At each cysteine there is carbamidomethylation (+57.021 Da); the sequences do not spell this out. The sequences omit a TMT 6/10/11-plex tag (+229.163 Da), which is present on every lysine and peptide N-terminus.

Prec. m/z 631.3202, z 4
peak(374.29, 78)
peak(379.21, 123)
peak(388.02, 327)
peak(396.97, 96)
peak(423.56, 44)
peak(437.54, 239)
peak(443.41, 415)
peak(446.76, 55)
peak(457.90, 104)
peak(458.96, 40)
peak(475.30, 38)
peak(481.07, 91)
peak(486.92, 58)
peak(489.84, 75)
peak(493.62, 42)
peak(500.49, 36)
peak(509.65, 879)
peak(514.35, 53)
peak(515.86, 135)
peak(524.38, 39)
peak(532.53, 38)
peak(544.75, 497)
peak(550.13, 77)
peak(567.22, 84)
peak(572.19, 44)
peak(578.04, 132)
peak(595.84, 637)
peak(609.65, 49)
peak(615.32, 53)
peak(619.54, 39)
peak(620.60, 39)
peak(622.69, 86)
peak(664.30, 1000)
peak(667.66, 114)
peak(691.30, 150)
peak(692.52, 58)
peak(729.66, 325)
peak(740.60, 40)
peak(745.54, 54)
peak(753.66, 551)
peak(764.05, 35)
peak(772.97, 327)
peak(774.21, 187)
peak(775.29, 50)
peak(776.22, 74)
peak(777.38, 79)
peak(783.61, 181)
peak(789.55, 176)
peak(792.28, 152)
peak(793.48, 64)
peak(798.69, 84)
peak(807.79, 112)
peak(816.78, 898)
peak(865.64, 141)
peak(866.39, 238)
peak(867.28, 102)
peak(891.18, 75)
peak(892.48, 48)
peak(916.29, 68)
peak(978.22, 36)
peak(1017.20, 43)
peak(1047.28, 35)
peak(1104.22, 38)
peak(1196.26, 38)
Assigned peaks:
  789.55 y4
  664.30 y9++
  729.66 y10++
  772.97 y11++
  515.86 y11+++
  816.78 y12++
  544.75 y12+++
  866.39 y13++
  578.04 y13+++
  691.30 b4
  792.28 b5
  396.97 b5++
  667.66 b10++
  753.66 b12++
  783.61 b17+++
  509.65 y6++ or y11-H2O+++
  793.48 b5 M+1
Possible identities:
1. EANFTVSSMHGDMPQKER (0.99)
Modifications: only the fixed ones; Monoisotopic mass: 2521.2459 Da; Precursor mass error: +2.3 ppm; Explained intensity: 57%; Cleavages seen: 10 of 17; Protein match: Eukaryotic initiation factor 4A-III (EIF4A3, P38919); Residues: 299-316; Species: Homo sapiens; Observed mass: 2521.252 Da; Residues whose order the peaks leave open: E1-F4, G11-D12, M13-P14, Q15-E17

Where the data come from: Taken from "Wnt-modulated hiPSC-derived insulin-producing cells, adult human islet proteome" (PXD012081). Material from Homo sapiens was analysed. Conditions of this sample: run type: fraction series; material: hiPSC-derived pancreatic endocrine cells and adult pancreatic islets (mixed in TMT pool); extract: basic pH reversed-phase peptide fraction. Digested with trypsin. The spectra come from Orbitrap Fusion, and fragmentation was by CID. Fragment masses are of low resolution, good to about 0.5 m/z.